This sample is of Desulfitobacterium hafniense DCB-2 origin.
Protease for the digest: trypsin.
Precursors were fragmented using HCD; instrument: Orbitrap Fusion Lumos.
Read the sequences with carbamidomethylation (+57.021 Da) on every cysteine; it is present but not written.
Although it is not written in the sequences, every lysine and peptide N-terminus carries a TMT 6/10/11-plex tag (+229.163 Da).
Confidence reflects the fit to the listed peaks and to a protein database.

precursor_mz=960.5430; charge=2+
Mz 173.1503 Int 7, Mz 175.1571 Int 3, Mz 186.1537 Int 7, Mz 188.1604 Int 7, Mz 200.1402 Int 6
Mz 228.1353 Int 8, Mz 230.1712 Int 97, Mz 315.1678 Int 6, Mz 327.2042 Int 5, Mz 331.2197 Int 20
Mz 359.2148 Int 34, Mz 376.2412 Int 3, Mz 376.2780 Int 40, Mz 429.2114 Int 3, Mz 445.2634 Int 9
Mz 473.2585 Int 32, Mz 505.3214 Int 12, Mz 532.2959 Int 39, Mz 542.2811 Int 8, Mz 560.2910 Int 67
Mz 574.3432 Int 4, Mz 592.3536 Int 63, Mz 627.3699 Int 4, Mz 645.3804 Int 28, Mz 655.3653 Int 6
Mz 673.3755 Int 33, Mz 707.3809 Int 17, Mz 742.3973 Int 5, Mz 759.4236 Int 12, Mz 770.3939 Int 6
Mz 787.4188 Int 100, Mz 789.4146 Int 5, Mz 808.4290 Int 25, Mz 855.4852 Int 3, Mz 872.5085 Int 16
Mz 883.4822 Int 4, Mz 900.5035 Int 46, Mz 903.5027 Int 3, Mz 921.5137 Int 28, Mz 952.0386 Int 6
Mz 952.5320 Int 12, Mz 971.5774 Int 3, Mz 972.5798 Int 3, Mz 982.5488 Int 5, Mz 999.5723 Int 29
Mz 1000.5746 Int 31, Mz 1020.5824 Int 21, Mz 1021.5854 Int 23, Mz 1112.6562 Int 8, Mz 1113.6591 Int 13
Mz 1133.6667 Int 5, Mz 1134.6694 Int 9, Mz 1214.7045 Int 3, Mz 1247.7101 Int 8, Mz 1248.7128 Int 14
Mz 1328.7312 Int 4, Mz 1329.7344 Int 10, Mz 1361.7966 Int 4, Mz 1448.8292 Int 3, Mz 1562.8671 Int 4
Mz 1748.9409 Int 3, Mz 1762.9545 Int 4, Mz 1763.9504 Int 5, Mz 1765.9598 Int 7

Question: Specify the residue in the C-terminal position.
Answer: Lysine, written K.

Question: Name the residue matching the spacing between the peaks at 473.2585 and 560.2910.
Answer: Observed 87.0325, residue mass 87.0320, matched to serine (S).

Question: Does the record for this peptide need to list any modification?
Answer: Nope.

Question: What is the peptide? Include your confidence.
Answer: ENSINIVLTDSEK
Est. probability: 0.99

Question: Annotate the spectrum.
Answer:
  200.1402 int. IN-CO
  228.1353 int. IN
  230.1712 intact tag
  315.1678 int. NSI
  327.2042 int. NIV
  331.2197 a1
  359.2148 b1
  376.2780 y1
  429.2114 int. NSIN
  445.2634 a2
  473.2585 b2
  505.3214 y2
  532.2959 a3
  542.2811 b3-H2O
  560.2910 b3
  574.3432 y3-H2O
  592.3536 y3
  645.3804 a4
  655.3653 b4-H2O
  673.3755 b4
  707.3809 y4
  759.4236 a5
  770.3939 b5-NH3
  787.4188 b5
  808.4290 y5
  872.5085 a6
  883.4822 b6-NH3
  900.5035 b6
  903.5027 y6-H2O
  921.5137 y6
  952.0386 precursor-NH3 2+
  952.5320 precursor-NH3 2+ 13C
  971.5774 a7
  972.5798 a7 13C
  982.5488 b7-NH3
  999.5723 b7
  1000.5746 b7 13C
  1020.5824 y7
  1021.5854 y7 13C
  1112.6562 b8
  1133.6667 y8
  1247.7101 y9
  1328.7312 b10

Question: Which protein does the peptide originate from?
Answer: Uncharacterized protein (Dhaf_0837, B8FX14), residues 42 to 54.

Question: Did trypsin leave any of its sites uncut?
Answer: None.

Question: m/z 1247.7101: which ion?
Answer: Assignment for m/z 1247.7101: y9, i.e. the last 9 residues (NIVLTDSEK), charge 1+.